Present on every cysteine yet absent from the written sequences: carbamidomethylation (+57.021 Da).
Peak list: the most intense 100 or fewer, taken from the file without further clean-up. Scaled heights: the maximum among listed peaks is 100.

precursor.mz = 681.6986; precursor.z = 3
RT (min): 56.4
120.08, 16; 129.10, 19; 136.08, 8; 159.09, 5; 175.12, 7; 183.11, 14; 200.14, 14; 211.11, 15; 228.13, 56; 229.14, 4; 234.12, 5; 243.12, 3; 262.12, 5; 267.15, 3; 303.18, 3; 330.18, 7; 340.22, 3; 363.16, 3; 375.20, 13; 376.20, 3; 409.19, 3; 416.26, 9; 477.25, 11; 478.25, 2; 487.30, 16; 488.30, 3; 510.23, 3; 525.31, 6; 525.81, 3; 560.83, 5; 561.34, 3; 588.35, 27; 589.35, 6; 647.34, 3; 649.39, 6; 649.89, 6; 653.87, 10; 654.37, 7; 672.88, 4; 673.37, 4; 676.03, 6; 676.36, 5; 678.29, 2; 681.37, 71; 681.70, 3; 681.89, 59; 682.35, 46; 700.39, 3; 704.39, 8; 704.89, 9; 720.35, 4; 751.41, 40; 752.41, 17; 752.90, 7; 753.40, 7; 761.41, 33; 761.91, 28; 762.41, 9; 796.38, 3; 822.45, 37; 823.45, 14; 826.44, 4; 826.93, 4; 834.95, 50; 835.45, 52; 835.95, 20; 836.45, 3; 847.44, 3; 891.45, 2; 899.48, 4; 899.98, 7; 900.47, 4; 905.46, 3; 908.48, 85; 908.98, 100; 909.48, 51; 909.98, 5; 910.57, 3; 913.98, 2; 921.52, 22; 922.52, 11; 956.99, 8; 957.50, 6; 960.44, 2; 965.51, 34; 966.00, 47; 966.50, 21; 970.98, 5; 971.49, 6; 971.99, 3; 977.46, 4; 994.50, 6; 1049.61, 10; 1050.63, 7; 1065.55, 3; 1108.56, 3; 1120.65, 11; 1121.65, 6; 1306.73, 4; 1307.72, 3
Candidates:
- LNFFNTWAKVAYTAIQR	almost certain, 99%
Mods: none; Molecular formula: C97H143N25O24; Precursor error: +0.1 ppm; Measured neutral mass: 2042.074 Da
Peak annotations: 175.12 y1, 303.18 y2, 416.26 y3, 487.30 y4, 588.35 y5, 751.41 y6, 822.45 y7, 921.52 y8, 1049.61 y9, 525.31 y9^2, 1120.65 y10, 560.83 y10^2, 1306.73 y11, 653.87 y11^2, 704.39 y12^2, 761.41 y13^2, 834.95 y14^2, 908.48 y15^2, 965.51 y16^2, 228.13 b2, 375.20 b3, 752.90 y13-NH3^2, 826.44 y14-NH3^2, 899.48 y15-H2O^2, 956.99 y16-NH3^2, 211.11 b2-NH3, 200.14 a2, 681.70 precursor^3, 234.12 internal NF-CO, 262.12 internal NF, 363.16 internal FNT, 409.19 internal NFF, 510.23 internal FFNT, 120.08 F immonium, 136.08 Y immonium, 159.09 W immonium, 229.14 b2+i, 376.20 b3+i, 488.30 y4+i, 525.81 y9^2+i, 589.35 y5+i, 654.37 y11^2+i, 704.89 y12^2+i, 752.41 y6+i, 753.40 y13-NH3^2+i, 761.91 y13^2+i, 762.41 y13^2+2i, 823.45 y7+i, 835.45 y14^2+i, 835.95 y14^2+2i, 836.45 y14^2+3i, 899.98 y15-H2O^2+i, 900.47 y15-H2O^2+2i, 908.98 y15^2+i, 909.48 y15^2+2i, 909.98 y15^2+3i, 922.52 y8+i, 957.50 y16-NH3^2+i, 966.00 y16^2+i, 966.50 y16^2+2i, 1121.65 y10+i, 1307.72 y11+i

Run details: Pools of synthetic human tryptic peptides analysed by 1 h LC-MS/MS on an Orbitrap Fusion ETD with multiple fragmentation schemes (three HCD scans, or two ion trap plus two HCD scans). The sample: run type: standard. Tandem mass spectra were obtained by HCD. No biological sample was used; the peptides were synthesised.